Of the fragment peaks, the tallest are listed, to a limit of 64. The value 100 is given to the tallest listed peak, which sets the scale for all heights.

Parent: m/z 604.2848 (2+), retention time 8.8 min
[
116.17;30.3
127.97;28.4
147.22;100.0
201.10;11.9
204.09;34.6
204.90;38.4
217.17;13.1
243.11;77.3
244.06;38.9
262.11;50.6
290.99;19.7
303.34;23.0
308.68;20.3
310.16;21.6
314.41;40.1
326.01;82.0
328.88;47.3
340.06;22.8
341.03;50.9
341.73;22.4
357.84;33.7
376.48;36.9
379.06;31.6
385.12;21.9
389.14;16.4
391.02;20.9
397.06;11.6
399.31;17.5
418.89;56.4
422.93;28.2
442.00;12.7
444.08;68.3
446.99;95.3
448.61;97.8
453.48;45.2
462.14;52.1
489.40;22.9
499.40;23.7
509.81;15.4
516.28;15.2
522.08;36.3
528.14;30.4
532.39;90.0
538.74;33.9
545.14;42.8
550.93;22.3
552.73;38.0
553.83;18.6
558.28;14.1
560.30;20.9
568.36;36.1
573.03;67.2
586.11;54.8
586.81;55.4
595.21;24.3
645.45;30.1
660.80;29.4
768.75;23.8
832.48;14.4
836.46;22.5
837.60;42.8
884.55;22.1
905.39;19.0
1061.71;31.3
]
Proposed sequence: IEEM[+15.9949]NKANDK, firm, 98%
Modifications: oxidation on M4; Monoisotopic mass: 1206.5551 Da; Precursor mass error: -0.0 ppm; Bond coverage: 6 of 9
What each peak is: [(147.22, "y1"), (243.11, "b2"), (262.11, "y2"), (418.89, "y7++"), (446.99, "y4"), (558.28, "y5-NH3"), (595.21, "p-H2O++"), (832.48, "b7"), (836.46, "y7")]

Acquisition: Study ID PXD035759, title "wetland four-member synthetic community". Recorded for this sample: organism: Ruminiclostridium cellulolyticum + Desulfovibrio vulgaris + Methanospirillum hungatei + Methanosaeta concilii; strain: H10 + Hildenborough + JF-1 + GP6; material: cells (quad-culture cell pellet); medium: modified VM medium with 10 g/L cellulose. Peptides were generated by digestion with trypsin. The mass spectrometer used was LTQ Orbitrap Elite, with HCD as the fragmentation method. Fragment tolerance: 0.5 m/z.